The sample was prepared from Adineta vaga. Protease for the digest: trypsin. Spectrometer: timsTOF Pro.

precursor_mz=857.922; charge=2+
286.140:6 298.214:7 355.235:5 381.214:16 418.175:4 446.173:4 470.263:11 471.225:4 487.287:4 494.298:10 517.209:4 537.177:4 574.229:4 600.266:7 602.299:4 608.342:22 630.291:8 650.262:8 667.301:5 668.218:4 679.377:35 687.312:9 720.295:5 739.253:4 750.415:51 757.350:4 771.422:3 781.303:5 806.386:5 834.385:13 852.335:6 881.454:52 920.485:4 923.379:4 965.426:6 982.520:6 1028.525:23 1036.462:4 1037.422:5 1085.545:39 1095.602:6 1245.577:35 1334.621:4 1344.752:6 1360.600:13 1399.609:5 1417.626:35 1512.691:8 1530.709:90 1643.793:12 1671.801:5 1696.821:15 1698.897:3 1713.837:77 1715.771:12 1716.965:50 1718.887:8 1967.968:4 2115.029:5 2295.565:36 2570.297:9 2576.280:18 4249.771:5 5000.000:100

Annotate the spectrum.
y3+: 381.21
y4+: 494.30
y5+: 608.34
y6+: 679.38
y7+: 750.42
y8+: 881.45
y9+: 1028.53
y10+: 1085.55
y11+: 1245.58
y12+: 1360.60
y13+: 1417.63
y14+: 1530.71
y15+: 1643.79
b3+: 298.21
b4+: 355.24
b5+: 470.26
b6+: 630.29
b7+: 687.31
b8+: 834.39
b9+: 965.43
b10+: 1036.46
b13+: 1334.62
y13-H2O+: 1399.61
y14-H2O+: 1512.69
y14-NH3++: 757.35
a6+: 602.30
a8+: 806.39
int LGD: 286.14
int LGDC(cam): 446.17

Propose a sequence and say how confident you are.
ALLGDC(cam)GFMAANLYAK [99%]

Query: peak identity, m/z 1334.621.
m/z 1334.621 corresponds to b13+, i.e. the first 13 residues (ALLGDCGFMAANL), charge 1+.

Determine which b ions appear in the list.
b3, b4, b5, b6, b7, b8, b9, b10 and b13.

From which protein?
Coatomer subunit beta (IZO911_LOCUS7607, A0A819M7D5, Adineta steineri), residues 894 to 909 (not unique: other genes encoding it, 2).

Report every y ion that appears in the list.
y3, y4, y5, y6, y7, y8, y9, y10, y11, y12, y13, y14 and y15.